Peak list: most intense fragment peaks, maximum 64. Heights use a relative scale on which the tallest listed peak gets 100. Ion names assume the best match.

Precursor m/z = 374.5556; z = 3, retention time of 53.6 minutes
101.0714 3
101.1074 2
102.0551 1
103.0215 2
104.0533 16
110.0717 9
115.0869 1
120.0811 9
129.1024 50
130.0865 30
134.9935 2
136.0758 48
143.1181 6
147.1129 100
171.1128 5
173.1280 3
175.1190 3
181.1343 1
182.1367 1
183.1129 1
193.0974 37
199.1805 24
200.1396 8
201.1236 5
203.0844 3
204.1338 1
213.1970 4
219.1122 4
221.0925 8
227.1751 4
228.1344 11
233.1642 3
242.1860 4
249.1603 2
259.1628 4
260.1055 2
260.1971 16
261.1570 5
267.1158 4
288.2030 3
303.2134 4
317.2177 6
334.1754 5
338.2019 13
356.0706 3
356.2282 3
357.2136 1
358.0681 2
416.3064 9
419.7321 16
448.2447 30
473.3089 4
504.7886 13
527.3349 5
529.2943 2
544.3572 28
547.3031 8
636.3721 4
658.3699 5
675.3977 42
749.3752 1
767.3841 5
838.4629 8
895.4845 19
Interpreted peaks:
- 147.11: y1 +K
- 303.21: y2 +R
- 544.36: y4 +QL
- 675.40: y5 +M
- 338.20: y5++
- 838.46: y6 +Y
- 419.73: y6++
- 895.48: y7 +G
- 448.24: y7++
- 504.79: y8++ +L
- 227.18: b2 +IL
- 129.10: y1-H2O
- 130.09: y1-NH3
- 200.14: y3-NH3++
- 527.33: y4-NH3
- 658.37: y5-NH3
- 199.18: a2
- 143.12: internal LG-CO
- 171.11: internal LG
- 193.10: internal GY-CO
- 221.09: internal GY
- 260.11: internal MQ
- 334.18: internal LGY
- 529.29: internal MQLR
- 101.07: immonium Q
- 101.11: immonium K
- 104.05: immonium M
- 136.08: immonium Y
Proposed sequence: ILGYMQLRK
Reliability: very high, 99%
Next best: none
Molecular formula: C51H88N14O12S; Theoretical neutral mass: 1120.6427 Da; Intensity explained: 78%; Bonds covered: 7 of 8; Observed mass: 1120.645 Da; Residues whose order the peaks leave open: Q6-L7

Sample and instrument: Organism(s): Mus musculus. Sample details: strain: C57BL/10J; extract: SDS lysate, MED FASP LysC and trypsin digest. Proteolytic enzyme: trypsin. Instrument: Q Exactive HF; fragmentation: HCD.